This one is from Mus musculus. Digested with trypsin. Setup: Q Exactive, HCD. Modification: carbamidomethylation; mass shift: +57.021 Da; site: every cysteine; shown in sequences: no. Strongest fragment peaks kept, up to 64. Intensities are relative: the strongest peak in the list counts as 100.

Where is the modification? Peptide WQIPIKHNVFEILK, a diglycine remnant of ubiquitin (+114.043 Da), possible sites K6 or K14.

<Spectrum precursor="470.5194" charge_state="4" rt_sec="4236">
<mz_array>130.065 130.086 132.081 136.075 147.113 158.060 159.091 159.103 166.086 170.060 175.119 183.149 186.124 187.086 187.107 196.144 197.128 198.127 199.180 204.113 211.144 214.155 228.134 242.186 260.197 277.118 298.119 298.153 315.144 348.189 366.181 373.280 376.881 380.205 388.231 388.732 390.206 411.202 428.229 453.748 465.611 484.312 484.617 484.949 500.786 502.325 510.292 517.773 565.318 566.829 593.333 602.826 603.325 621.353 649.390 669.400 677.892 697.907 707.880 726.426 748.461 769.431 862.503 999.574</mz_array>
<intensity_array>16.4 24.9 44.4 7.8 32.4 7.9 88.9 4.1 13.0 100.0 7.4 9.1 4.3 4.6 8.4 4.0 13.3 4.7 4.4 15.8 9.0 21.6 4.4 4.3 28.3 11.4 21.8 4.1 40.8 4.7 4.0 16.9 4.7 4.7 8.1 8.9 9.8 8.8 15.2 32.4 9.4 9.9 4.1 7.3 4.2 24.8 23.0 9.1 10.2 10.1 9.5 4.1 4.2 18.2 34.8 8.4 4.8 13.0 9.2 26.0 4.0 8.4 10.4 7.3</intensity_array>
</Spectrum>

Placement on K6 fits y1 at 147.113, y2 at 260.197 and y5 at 649.390; placement on K14 does not. The site is K6, and the peptide is written WQIPIK[GG]HNVFEILK.

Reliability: 99%
Matched peaks: y1 +K = 147.113; y2 +L = 260.197; y3 +I = 373.280; y4 +E = 502.325; y5 +F = 649.390; y6 +V = 748.461; y7 +N = 862.503; y9++ +K[GG]H = 621.353; y10++ +I = 677.892; y11++ +P = 726.426; y11+++ = 484.617; b2 +WQ = 315.144; b3 +I = 428.229; y1-NH3 = 130.086; y2-H2O = 242.186; y4-H2O = 484.312; b2-NH3 = 298.119; b3-NH3 = 411.202; internal IP-CO = 183.149; internal IP = 211.144; internal FE = 277.118; internal K[GG]H = 380.205; immonium W = 159.091; y11+++ iso1 = 484.949